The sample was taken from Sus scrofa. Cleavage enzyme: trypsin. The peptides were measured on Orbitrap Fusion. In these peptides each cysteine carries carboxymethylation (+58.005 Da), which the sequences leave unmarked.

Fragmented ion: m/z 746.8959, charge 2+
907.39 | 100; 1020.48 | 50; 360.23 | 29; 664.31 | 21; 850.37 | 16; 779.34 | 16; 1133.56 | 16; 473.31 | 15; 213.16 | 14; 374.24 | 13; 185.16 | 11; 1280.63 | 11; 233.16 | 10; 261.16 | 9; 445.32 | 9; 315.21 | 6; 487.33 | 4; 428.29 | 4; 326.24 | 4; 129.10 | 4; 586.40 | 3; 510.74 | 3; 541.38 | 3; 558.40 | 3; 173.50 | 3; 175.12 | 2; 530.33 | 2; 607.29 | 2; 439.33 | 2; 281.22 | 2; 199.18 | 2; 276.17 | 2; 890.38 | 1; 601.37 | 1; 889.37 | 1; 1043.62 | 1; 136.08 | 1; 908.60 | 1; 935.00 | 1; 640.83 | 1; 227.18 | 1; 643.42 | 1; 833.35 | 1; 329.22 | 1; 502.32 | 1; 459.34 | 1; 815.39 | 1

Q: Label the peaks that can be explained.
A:
175.12	y1
276.17	y2
607.29	y5
664.31	y6
779.34	y7
850.37	y8
907.39	y9
1020.48	y10
510.74	y10²⁺
1133.56	y11
1280.63	y12
640.83	y12²⁺
213.16	b2
360.23	b3
473.31	b4
586.40	b5
643.42	b6
833.35	y8-NH3
185.16	a2
445.32	a4
558.40	a5
199.18	int. LL-CO
227.18	int. LL
233.16	int. LF-CO
261.16	int. LF
374.24	int. LFL
487.33	int. LFLL

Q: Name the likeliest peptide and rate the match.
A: VLFLLGADGGCITR [99%]

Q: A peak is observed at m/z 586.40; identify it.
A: That peak, m/z 586.40, is b5: the first 5 residues (VLFLL), charge 1+.

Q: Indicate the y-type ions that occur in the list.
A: y1, y2, y5, y6, y7, y8, y9, y10, y11 and y12.

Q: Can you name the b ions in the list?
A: b2, b3, b4, b5 and b6.